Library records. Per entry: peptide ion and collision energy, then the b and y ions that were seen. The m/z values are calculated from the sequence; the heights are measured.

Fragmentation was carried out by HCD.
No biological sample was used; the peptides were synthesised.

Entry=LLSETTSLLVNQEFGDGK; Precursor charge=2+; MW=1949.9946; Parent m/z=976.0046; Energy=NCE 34
m/z	Height	Ion
147.11	177	y1
204.13	604	y2
227.18	724	b2
314.21	415	b3
319.16	186	y3
376.18	558	y4
443.25	75	b4
523.25	1000	y5
544.30	67	b5
652.29	385	y6
732.38	128	b7
780.35	240	y7
894.40	930	y8
993.46	550	y9
1106.55	616	y10
1219.63	230	y11
1306.66	258	y12
1407.71	193	y13
1508.76	118	y14
1724.83	69	y16

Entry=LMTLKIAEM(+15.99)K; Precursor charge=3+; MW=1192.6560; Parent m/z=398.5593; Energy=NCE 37
m/z	Height	Ion
147.11	768	y1
245.13	388	b2
294.15	1000	y2
294.18	115	b5++
346.18	183	b3
368.21	215	y6++
423.19	186	y3
494.23	726	y4
587.36	100	b5
607.31	812	y5
735.41	570	y6
848.49	85	y7
949.54	66	y8

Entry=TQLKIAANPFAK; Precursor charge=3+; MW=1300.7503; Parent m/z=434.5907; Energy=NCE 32
m/z	Height	Ion
147.11	275	y1
183.11	30	y3++
218.15	248	y2
230.11	474	b2
231.64	348	y4++
288.66	24	y5++
328.21	31	b6++
343.20	161	b3
363.73	23	b7++
365.22	210	y3
462.27	1000	y4
471.29	51	b4
480.29	172	y9++
536.83	68	y10++
576.31	178	y5
584.38	89	b5
600.86	35	y11++
647.35	214	y6
655.41	88	b6
718.39	442	y7
726.45	105	b7
831.47	432	y8
840.49	54	b8
959.57	45	y9